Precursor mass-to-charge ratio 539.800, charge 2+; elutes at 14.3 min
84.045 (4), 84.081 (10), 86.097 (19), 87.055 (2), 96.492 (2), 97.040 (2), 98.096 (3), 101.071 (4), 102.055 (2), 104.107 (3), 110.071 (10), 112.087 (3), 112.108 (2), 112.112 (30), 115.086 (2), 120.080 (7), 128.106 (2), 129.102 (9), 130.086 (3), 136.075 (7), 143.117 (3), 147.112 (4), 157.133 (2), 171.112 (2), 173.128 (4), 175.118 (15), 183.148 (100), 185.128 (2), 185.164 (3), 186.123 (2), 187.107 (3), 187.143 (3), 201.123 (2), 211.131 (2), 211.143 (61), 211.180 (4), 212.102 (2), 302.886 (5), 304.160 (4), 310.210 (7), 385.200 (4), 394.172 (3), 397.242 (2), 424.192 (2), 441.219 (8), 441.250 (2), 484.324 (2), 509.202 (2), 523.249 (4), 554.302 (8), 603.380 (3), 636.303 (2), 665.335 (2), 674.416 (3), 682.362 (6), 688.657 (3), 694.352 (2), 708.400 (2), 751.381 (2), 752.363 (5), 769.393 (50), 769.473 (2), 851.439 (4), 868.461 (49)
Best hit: (+26.02)-ALVSQLHER 80%
Precursor neutral mass: 1077.585 Da
Interpreted peaks:
175.118  y1
304.160  y2
441.219  y3
554.302  y4
682.362  y5
769.393  y6
385.200  y6^2
868.461  y7
211.143  b2
310.210  b3
397.242  b4
424.192  y3-NH3
665.335  y5-NH3
751.381  y6-H2O
752.363  y6-NH3
851.439  y7-NH3
183.148  a2
187.107  internal VS
84.045  imm(E-H2O)
86.097  imm(L/I)
101.071  imm(Q)
102.055  imm(E)
110.071  imm(H)
112.087  imm(R-NH3)

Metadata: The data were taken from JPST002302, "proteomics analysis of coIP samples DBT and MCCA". Species: Mus musculus. Sample conditions: genotype: wild type; treatment: anti-MCCA antibody pull-down. Digestion was done with trypsin. These are HCD spectra acquired on Q Exactive.